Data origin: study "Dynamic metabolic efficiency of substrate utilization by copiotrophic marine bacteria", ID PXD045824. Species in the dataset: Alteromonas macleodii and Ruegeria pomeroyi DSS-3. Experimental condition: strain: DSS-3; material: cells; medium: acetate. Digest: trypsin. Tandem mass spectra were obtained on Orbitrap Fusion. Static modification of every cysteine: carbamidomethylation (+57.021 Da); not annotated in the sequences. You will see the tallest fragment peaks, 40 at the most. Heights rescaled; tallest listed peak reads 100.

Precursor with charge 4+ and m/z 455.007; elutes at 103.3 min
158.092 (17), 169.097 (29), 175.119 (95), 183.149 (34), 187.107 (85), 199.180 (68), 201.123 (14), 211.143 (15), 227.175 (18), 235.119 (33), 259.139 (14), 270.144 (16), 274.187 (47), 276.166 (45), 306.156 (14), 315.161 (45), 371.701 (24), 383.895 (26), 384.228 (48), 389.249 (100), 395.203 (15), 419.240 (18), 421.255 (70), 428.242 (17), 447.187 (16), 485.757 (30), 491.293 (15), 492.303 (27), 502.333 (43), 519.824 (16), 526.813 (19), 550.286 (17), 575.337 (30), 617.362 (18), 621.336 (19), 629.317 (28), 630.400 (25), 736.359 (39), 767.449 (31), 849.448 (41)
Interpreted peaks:
* 175.119 = y1 +R
* 274.187 = y2 +V
* 421.255 = y3 +F
* 621.336 = y5 +EA
* 736.359 = y6 +D
* 849.448 = y7 +I
* 227.175 = b2 +LL
* 428.242 = b8++
* 158.092 = y1-NH3
* 419.240 = b8-H2O++
* 199.180 = a2
* 395.203 = internal-HSGL
* 629.317 = internal-PHSGLH
ID: LLPHSGLHIIDEAFVR
Match probability: 99%
PTMs: none; Matched intensity: 37%; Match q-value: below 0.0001; From protein: prephenate dehydratase (SPO3539, Q5LMM4); Residues: 74-89; Taxon: Ruegeria pomeroyi